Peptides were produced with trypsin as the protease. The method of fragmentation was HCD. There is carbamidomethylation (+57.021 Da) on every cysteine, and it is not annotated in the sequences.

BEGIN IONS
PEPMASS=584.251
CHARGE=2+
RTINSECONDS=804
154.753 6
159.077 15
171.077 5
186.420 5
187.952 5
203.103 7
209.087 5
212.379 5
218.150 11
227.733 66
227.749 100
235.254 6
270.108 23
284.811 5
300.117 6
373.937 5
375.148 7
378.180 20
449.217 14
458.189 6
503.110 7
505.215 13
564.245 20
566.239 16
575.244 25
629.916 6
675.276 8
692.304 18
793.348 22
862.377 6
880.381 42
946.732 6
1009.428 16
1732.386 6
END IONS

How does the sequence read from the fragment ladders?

From precursor m/z 584.251 and charge 2+, the neutral mass comes to 1166.487 Da.

y ladder, read from the C-terminal end, beginning with water plus a proton (19.018):
y2 218.150: +199.132 = a gap, perhaps A + K
y3 378.180: +160.030 = C(+57.02)
y4 449.217: +71.037 = A
y5 564.245: +115.028 = D
y6 692.304: +128.059 = Q
y7 793.348: +101.044 = T
y8 880.381: +87.033 = S
y9 1009.428: +129.047 = E
Spacing between the final y ion and MH+: 158.07 = a gap, perhaps A + S, or G + T

b ladder (N-terminus first), start = proton (1.007):
b2 159.077: +158.070 = a gap, perhaps A + S, or G + T
b4 375.148: +216.071 = a gap, perhaps D + T, or E + S

These steps get as far as (158.070 Da)ESTQDAC(199.132 Da), leaving the gaps open.

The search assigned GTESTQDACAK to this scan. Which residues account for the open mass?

GT accounts for the 158.070 gap (calc. 158.069).
AK accounts for the 199.132 gap (calc. 199.132).
Its calculated mass is 1166.487 Da, and the precursor gives 1166.487.

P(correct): 0.99
Assignments: 218.15 (y2), 378.18 (y3), 449.22 (y4), 564.25 (y5), 692.30 (y6), 793.35 (y7), 880.38 (y8), 1009.43 (y9), 505.22 (y9²⁺), 159.08 (b2), 375.15 (b4), 675.28 (y6-NH3), 862.38 (y8-H2O), 270.11 (b3-H2O), 458.19 (b5-H2O), 575.24 (p-H2O²⁺)